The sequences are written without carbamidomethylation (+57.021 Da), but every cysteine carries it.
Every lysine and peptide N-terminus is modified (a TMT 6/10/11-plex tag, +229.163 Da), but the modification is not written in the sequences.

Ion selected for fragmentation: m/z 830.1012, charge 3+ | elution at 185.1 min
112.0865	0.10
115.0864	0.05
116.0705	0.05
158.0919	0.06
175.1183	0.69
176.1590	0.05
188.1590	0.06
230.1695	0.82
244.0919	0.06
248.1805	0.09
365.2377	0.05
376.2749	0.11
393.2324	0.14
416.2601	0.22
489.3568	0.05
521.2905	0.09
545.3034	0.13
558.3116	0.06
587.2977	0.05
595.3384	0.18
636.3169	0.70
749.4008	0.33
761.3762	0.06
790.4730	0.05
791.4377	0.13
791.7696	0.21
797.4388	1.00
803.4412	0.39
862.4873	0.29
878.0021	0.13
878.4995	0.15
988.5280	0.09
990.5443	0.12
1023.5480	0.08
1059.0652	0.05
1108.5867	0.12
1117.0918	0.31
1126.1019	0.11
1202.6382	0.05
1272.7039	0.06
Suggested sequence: YQDLLQQT(ph)AKSEEAAVR (98%)
Elemental formula: C99[13C]8H177N26[15N]2O37P | Explained intensity: 72% | Bond coverage: 11 of 16 | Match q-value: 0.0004 | Residues the ladder does not order: Q7-T8, A9-K10, S11-E12, A14-V16
Fragment matches: {"prec-H3PO4+++": 797.44, "cleaved tag": 230.17, "b3+": 636.32, "y1+": 175.12, "b4+": 749.40, "b5+": 862.49, "y4+": 416.26, "y9++": 595.34, "y14-H3PO4++ isotope": 878.50, "b1+": 393.23, "y14-H3PO4++": 878.00, "y5+": 545.30, "b6+": 990.54, "immonium R-NH3": 112.09, "b2+": 521.29, "b14-H3PO4++": 1023.55, "y7+": 761.38, "y1-NH3+": 158.09, "int(QD)": 244.09, "a1+": 365.24, "b15-H3PO4++": 1059.07}

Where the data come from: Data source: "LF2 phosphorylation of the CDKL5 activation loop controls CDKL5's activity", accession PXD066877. Sample: Chlamydomonas reinhardtii. Flagella proteins separated by SDS-PAGE, in-gel trypsin digestion, TMT 6-plex labelling, high-pH reversed-phase fractionation (8 fractions) or Fe-NTA phosphopeptide enrichment; nanoLC C18 on Q Exactive Plus or Orbitrap Fusion. Recorded for this sample: method: TMT 6-plex, Q Exactive Plus. Cleaved with trypsin. MS2 fragmentation method: HCD.